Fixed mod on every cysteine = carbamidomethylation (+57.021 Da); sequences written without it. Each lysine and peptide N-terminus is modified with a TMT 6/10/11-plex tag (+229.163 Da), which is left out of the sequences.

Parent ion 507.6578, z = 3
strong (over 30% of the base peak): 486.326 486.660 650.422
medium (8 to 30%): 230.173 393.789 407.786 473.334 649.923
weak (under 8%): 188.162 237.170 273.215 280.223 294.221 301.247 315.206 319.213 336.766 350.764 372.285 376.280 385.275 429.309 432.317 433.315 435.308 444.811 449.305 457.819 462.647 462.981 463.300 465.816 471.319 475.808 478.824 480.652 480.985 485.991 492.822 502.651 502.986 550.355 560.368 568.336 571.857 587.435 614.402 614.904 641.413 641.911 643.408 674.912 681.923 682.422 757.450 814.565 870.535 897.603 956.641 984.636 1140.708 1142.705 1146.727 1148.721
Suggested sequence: KLNM(+15.99)SPK (high, 90%)
Elemental formula: C59[13C]12H124N13[15N]3O17S | Matched intensity: 56% | Backbone bonds with an ion: 6 of 6 | Protein match: DNA topoisomerase 1 (topA, B8FRH3) | Taxon: Desulfitobacterium hafniense | Measured neutral mass: 1519.952 Da | Residues the ladder does not order: none
Assignments: 230.17 -> whole tag, 237.17 -> y2++, 294.22 -> b1++, 350.76 -> b2++, 376.28 -> y1+, 407.79 -> b3++, 473.33 -> y2+, 486.33 -> precursor-CH4SO+++, 486.66 -> precursor-CH4SO+++ iso1, 560.37 -> y3+, 587.44 -> b1+, 643.41 -> y4-CH4SO+, 757.45 -> y5-CH4SO+, 814.57 -> b3+, 870.54 -> y6-CH4SO+, 897.60 -> b4-CH4SO+, 984.64 -> b5-CH4SO+

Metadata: Organism(s): Desulfitobacterium hafniense DCB-2. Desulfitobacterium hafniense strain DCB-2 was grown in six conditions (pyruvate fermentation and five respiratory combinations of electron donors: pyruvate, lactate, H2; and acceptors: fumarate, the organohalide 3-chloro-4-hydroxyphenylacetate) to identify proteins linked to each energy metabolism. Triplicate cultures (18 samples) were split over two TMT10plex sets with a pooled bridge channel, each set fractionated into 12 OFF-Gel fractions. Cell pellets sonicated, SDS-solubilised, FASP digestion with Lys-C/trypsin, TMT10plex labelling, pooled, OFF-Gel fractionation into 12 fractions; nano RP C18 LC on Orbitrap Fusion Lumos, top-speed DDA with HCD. Digest: trypsin. Which instrument and fragmentation? Orbitrap Fusion Lumos and HCD.